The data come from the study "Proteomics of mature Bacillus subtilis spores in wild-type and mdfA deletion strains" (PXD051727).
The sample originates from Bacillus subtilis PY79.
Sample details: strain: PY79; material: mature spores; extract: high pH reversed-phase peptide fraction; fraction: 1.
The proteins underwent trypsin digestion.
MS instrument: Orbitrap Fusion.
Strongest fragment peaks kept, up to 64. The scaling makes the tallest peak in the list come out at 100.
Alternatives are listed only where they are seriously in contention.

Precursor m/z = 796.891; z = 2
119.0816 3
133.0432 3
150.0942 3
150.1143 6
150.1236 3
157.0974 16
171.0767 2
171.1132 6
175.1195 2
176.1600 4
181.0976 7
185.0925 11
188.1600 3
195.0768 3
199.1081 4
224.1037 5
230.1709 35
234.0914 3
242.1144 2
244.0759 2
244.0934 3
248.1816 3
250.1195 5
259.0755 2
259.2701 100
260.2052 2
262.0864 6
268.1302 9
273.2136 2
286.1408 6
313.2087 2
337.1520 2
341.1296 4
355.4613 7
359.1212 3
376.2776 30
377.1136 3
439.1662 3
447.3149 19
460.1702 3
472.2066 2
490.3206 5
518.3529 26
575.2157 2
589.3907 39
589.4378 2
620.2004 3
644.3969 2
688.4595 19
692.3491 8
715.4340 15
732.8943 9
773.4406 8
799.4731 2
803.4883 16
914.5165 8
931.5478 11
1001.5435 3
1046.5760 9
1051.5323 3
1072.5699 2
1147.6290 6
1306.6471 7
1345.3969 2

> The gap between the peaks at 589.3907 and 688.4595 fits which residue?
The spacing comes out at 99.0688. That corresponds to valine (V), residue mass 99.0684.

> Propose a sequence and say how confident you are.
1. SPTC[Carbamidomethyl]TDQDVAAAK[TMT6plex] [99%]

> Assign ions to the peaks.
589.3907 [y4], 230.1709 [cleaved tag], 376.2776 [y1], 518.3529 [y3], 447.3149 [y2], 688.4595 [y5], 157.0974 [a2], 803.4883 [y6], 185.0925 [b2], 931.5478 [y7], 268.1302 [b3-H2O], 1046.5760 [y8], 914.5165 [y7-NH3], 181.0976 [int(PT-H2O)], 286.1408 [b3], 262.0864 [int(TC[Carbamidomethyl])], 1147.6290 [y9], 171.1132 [int(VA)], 199.1081 [int(PT)], 234.0914 [int(TC[Carbamidomethyl]-CO)], 244.0934 [int(DQ)], 377.1136 [int(C[Carbamidomethyl]TD)], 133.0432 [Imm-C(cam)], 359.1212 [int(DQD)], 460.1702 [int(TDQD)], 575.2157 [int(PTC[Carbamidomethyl]TD)], 244.0759 [int(TC[Carbamidomethyl]-H2O)]

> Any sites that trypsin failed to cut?
None.

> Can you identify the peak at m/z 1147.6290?
You are looking at y9 at m/z 1147.6290, which corresponds to the last 9 residues (TDQDVAAAK), charge 1+.